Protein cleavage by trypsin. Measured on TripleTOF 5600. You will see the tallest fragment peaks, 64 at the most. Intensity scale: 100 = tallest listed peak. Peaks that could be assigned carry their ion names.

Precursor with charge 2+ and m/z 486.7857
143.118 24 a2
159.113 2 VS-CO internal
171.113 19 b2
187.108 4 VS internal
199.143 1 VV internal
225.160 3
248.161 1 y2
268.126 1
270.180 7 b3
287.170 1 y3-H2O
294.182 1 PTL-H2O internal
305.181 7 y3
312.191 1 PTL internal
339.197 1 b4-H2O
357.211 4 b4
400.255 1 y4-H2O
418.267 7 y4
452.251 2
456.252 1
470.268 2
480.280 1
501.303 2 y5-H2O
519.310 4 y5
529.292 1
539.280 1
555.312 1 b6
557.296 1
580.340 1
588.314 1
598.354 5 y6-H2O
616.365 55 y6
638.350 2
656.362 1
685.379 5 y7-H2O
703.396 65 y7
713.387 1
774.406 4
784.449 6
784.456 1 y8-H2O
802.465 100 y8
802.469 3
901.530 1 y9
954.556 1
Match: AVVSPTLGTK (confidence 0.99)
Mods: none; Molecular formula: C43H77N11O14; Monoisotopic mass: 971.5651 Da; Precursor error: -8.5 ppm; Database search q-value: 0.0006; Neutral mass: 971.557 Da